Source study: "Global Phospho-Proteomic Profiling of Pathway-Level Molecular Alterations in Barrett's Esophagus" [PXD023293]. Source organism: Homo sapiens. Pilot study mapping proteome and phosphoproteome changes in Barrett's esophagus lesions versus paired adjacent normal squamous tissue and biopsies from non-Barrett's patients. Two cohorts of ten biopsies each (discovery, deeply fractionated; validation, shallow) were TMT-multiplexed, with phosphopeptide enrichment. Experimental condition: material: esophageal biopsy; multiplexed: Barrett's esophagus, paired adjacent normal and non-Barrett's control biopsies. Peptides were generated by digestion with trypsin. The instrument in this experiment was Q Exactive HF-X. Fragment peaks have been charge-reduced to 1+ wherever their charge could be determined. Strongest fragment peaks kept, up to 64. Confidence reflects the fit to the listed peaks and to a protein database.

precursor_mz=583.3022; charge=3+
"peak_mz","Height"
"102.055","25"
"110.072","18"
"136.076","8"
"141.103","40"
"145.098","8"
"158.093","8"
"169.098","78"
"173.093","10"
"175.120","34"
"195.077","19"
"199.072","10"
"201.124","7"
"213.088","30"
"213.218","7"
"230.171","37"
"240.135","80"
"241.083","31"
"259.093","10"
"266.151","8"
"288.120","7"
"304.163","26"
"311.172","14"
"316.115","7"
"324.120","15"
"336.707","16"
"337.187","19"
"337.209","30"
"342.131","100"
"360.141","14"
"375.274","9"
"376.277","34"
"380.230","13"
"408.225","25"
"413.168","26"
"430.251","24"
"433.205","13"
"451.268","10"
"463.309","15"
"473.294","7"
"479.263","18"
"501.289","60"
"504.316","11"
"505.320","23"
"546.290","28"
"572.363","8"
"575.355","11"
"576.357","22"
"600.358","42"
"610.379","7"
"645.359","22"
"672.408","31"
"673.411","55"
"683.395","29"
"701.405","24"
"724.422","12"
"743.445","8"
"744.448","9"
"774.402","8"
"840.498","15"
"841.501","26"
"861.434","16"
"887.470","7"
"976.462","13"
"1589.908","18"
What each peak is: y1 +R = 175.120, y2 +E = 304.163, y3 +E = 433.205, y4 +L = 546.290, y5 +V = 645.359, y6 +E = 774.402, y7 +S = 861.434, y8 +D = 976.462, b2 +(tmt)-AE = 430.251, b3 +A = 501.289, b4 +V = 600.358, b5 +T = 701.405, b7 +AD = 887.470, y1-NH3 = 158.093, b5-H2O = 683.395, a3 = 473.294, a4 = 572.363, a5 = 673.411, int(TAD) = 288.120, imm. E = 102.055, intact tag = 230.171
Peptide call: (tmt)-AEAVTADSEVLEER (99%)
Calculated mass: 1746.8839 Da; Mass error: +0.5 ppm; Backbone bonds with an ion: 12 of 13; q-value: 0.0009; Peptide ends: one end was not made by the enzyme